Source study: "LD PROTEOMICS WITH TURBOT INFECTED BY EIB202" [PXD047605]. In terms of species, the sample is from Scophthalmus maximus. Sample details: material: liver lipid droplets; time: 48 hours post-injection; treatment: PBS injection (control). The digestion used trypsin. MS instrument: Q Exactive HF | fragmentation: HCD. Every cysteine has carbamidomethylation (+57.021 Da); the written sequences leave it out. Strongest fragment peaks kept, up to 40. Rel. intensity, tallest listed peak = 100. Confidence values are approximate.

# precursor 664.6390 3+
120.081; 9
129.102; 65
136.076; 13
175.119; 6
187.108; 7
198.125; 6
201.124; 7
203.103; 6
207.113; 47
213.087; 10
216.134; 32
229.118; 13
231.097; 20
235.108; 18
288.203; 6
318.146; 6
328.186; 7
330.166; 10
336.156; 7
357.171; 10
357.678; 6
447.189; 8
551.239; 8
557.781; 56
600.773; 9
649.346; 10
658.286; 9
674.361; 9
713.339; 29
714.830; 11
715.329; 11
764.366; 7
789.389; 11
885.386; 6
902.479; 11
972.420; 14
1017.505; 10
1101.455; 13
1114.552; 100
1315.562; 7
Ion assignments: y(7) 713.339 | y(7)(2+) 357.171 | y(9) 885.386 | y(10) 972.420 | y(11) 1101.455 | y(11)(2+) 551.239 | y(12)(2+) 600.773 | y(13) 1315.562 | y(13)(2+) 658.286 | y(14)(2+) 714.830 | y(15)(2+) 764.366 | b(2) 235.108 | b(3) 336.156 | y(1)-H2O 129.102 | y(7)-CH4SO 649.346 | b(3)-H2O 318.146 | b(4)-H2O 447.189 | a(2) 207.113 | internal VID 328.186 | internal TEV 330.166 | Imm-F 120.081 | y(14)(2+) iso1 715.329
Sequence: SFTEVIDVESGDPHGAGM(ox)K
Probability: 0.99
Other contenders: -
Cleavages seen: 10 of 18 | Residues the ladder does not order: S1-F2, G11-D12, P13-K19